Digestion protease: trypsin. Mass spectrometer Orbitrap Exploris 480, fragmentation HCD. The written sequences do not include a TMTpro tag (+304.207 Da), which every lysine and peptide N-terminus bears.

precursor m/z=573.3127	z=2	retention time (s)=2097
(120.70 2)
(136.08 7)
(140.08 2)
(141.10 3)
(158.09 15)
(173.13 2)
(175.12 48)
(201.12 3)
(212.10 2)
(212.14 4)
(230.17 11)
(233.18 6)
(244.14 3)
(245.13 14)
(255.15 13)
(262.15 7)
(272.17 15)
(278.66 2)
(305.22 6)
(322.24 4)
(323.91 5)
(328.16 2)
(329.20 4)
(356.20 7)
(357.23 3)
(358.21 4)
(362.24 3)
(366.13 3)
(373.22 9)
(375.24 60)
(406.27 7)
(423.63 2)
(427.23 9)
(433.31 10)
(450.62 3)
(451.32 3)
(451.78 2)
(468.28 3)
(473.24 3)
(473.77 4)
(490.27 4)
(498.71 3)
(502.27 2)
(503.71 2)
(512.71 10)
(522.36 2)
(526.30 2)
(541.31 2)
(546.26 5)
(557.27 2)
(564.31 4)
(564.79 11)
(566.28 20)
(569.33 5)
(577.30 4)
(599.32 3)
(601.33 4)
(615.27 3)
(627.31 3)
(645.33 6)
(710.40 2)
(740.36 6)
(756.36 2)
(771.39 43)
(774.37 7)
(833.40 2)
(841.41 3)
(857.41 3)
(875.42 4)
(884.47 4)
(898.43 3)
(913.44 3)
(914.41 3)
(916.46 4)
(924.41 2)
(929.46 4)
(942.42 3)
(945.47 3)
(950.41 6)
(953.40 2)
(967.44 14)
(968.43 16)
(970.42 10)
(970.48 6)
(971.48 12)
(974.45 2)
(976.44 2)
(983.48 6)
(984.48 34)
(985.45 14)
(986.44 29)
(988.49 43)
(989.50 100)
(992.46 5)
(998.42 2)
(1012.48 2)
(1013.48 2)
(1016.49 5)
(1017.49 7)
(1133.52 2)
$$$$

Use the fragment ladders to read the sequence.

The precursor has m/z 573.3127 and charge 2+, which gives a neutral mass of 1144.611 Da.

y series, read from the C-terminus, starting from water plus a proton (19.018):
y1 175.12: +156.10 = R
y2 262.15: +87.03 = S
y3 375.24: +113.09 = L/I
y4 490.27: +115.03 = D
y5 577.30: +87.03 = S
y6 740.36: +163.06 = Y
What is left from the last y ion to MH+: 405.26 = T with the terminal +304.21

b series read N-terminus first; origin at a proton (1.007):
b1 406.27: +405.26 = T with the terminal +304.21
b2 569.33: +163.06 = Y
b4 771.39: +202.06 = a mass that would fit A + M, or C + V, or D + S
b5 884.47: +113.08 = L/I
How far from the last b ion to MH+ minus water? 243.14 = a mass that would fit R + S

The peptide TYSDLSR is the match, with a theoretical mass of 1144.605 Da. The ladders do not distinguish L from I.

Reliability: 99%
Ions assigned:
- 175.12: y1
- 262.15: y2
- 375.24: y3
- 490.27: y4
- 577.30: y5
- 740.36: y6
- 406.27: b1
- 569.33: b2
- 771.39: b4
- 884.47: b5
- 158.09: y1-NH3
- 244.14: y2-H2O
- 245.13: y2-NH3
- 357.23: y3-H2O
- 358.21: y3-NH3
- 473.24: y4-NH3
- 564.31: parent-H2O++
- 366.13: internal YSD
- 136.08: imm. Y
- 305.22: tag ion